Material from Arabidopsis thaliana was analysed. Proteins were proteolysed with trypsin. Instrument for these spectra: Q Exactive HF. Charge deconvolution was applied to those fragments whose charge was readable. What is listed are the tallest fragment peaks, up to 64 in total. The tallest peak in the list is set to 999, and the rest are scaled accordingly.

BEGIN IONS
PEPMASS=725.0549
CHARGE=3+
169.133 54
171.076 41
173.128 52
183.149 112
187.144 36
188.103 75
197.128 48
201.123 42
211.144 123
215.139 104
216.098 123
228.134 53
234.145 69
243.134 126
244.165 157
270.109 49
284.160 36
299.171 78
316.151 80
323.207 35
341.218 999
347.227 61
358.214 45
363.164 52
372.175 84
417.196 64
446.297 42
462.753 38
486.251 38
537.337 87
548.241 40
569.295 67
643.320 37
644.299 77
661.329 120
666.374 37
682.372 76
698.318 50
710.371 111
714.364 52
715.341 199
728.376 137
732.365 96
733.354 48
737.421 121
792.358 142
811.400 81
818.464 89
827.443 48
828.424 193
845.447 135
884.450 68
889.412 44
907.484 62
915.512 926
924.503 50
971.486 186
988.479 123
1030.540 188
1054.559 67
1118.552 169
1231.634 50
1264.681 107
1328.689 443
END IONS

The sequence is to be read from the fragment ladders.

Precursor m/z 725.0549 at 3+ works out to 2172.143 Da neutral mass.

y series from the C-terminal end, starting value H2O + H+ (19.018):
y2 244.165: +225.147 = a mass that would fit K + P
y3 341.218: +97.053 = P
y5 537.337: +196.119 = a mass that would fit P + V
y6 666.374: +129.037 = E
y7 737.421: +71.047 = A
y8 884.450: +147.029 = M(+15.99)
y9 971.486: +87.036 = S
y10 1118.552: +147.066 = F
y11 1231.634: +113.082 = L/I
y12 1328.689: +97.055 = P
How far from the last y ion to MH+? 844.46 = unidentified residues

The b series goes from the N-terminus, and its starting value is a proton (1.007):
b2 216.098: +215.091 = a mass that would fit N + T, or Q + S
b3 363.164: +147.066 = F
b5 548.241: +185.077 = a mass that would fit A + N, or G + Q
b6 661.329: +113.088 = L/I
b7 732.365: +71.036 = A
b8 845.447: +113.082 = L/I

What the steps support is (215.091 Da)F(185.077 Da)LALPLFSM[Oxidation]AE(196.119 Da)P(225.147 Da); they leave the rest open. Mass does not tell L from I, so L stands for either.

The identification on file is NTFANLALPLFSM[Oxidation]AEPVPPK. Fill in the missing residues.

The gap of 215.091 is NT, calculated 215.091.
The gap of 185.077 is AN, calculated 185.080.
The gap of 196.119 is PV, calculated 196.121.
The gap of 225.147 is PK, calculated 225.148.
Peptide mass: 2172.129 Da (calculated).

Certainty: highly likely
Explained peaks:
169.133: int(PV-CO)
183.149: int(LP-CO)
188.103: a2
197.128: int(PV)
211.144: int(LP)
216.098: b2
228.134: int(NL)
244.165: y2
299.171: int(ANL)
323.207: y3-H2O
341.218: y3
358.214: int(PLF)
363.164: b3
486.251: y9++
537.337: y5
548.241: b5
643.320: b6-H2O
644.299: b6-NH3
661.329: b6
666.374: y6
714.364: b7-H2O
715.341: b7-NH3
732.365: b7
737.421: y7
827.443: b8-H2O
828.424: b8-NH3
845.447: b8
884.450: y8
907.484: y9-CH4SO
924.503: b9-H2O
971.486: y9
1054.559: y10-CH4SO
1118.552: y10
1231.634: y11
1328.689: y12